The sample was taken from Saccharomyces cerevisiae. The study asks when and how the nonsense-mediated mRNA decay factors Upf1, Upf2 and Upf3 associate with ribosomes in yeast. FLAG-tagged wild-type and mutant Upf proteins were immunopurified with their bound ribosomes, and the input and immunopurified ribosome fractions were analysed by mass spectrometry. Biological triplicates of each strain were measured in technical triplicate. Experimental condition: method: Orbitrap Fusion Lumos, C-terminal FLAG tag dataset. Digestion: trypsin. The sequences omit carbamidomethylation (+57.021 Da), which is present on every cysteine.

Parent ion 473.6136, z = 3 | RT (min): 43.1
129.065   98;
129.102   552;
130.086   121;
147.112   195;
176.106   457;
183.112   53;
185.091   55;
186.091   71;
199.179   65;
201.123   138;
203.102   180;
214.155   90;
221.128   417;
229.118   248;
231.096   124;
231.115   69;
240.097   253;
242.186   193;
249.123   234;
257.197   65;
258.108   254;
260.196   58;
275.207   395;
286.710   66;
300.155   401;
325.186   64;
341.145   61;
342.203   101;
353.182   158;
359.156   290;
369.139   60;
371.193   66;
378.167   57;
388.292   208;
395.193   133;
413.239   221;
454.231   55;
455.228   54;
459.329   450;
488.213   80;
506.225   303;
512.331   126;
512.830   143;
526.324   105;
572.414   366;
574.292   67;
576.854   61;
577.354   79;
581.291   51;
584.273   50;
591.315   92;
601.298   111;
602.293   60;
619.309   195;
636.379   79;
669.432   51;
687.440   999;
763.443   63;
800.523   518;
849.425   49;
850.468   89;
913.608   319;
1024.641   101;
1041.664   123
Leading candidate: FTEQLIDLALKK, confident
PTMs: none
Precursor error: +0.6 ppm
Bond coverage: 11 of 11
Protein: rDNA transcriptional regulator POL5 (POL5, P39985)
Position in protein: 159-170
Protein's organism: Saccharomyces cerevisiae
Measured neutral mass: 1417.819 Da
Order not fixed by the main ion series: none
Ions assigned: 147.11 = y1 | 275.21 = y2 | 388.29 = y3 | 459.33 = y4 | 572.41 = y5 | 286.71 = y5++ | 687.44 = y6 | 800.52 = y7 | 913.61 = y8 | 1041.66 = y9 | 636.38 = y11++ | 249.12 = b2 | 378.17 = b3 | 506.23 = b4 | 619.31 = b5 | 129.10 = y1-H2O | 130.09 = y1-NH3 | 257.20 = y2-H2O | 669.43 = y6-H2O | 1024.64 = y9-NH3 | 512.33 = y9-H2O++ | 576.85 = y10-H2O++ | 231.12 = b2-H2O | 488.21 = b4-H2O | 601.30 = b5-H2O | 221.13 = a2 | 591.32 = a5 | 201.12 = int ID-CO | 203.10 = int TE-CO | 229.12 = int ID | 231.10 = int TE | 240.10 = int EQ-H2O | 242.19 = int LK | 258.11 = int EQ | 300.16 = int DLA | 341.15 = int TEQ-H2O | 342.20 = int LID | 353.18 = int EQL-H2O | 359.16 = int TEQ | 371.19 = int EQL | 413.24 = int IDLA | 512.83 = y9-H2O++ M+1 | 577.35 = y10-H2O++ M+1